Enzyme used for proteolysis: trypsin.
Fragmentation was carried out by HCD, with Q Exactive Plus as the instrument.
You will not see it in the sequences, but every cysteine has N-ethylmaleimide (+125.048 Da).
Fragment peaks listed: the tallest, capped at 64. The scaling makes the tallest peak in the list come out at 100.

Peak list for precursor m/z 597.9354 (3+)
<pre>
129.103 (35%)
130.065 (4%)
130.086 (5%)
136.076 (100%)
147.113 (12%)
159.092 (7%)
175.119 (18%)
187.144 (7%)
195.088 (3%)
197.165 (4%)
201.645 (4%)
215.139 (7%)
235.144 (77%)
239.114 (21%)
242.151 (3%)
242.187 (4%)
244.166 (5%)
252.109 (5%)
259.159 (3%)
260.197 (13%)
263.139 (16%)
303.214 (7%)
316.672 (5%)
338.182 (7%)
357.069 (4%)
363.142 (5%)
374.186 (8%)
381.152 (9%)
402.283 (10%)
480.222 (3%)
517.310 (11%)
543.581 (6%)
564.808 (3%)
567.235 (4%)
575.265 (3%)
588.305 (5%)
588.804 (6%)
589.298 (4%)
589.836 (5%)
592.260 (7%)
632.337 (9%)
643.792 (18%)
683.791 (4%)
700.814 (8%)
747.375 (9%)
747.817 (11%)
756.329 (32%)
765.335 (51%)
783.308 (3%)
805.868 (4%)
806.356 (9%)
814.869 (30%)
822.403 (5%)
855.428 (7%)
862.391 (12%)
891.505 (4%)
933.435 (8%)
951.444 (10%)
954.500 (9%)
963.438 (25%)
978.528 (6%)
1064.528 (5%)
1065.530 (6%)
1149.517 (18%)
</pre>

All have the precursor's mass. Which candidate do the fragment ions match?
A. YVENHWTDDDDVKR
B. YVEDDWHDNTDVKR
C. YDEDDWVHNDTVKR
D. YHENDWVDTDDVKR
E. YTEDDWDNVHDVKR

A: YVENHWTDDDDVKR. Tally of matched b and y ions: 18 for A, 10 for B, 5 for C, 9 for D and 7 for E.

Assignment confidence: almost certain
Peak assignments:
imm Y	136.076
imm W	159.092
y1	175.119
y3++	201.645
a2	235.144
internal-NH	252.109
y4++	259.159
b2	263.139
y2	303.214
y5++	316.672
internal-ENH-H2O	363.142
y6++	374.186
internal-ENH	381.152
y3	402.283
internal-VENH	480.222
y4	517.310
y13+++	543.581
internal-ENHW	567.235
y9++	575.265
p-NH3+++	592.260
y5	632.337
y10++	643.792
y11++	700.814
y12-H2O++	756.329
y12++	765.335
y13-H2O++	805.868
y13-NH3++	806.356
y13++	814.869
y7	862.391
y8	963.438
y9	1149.517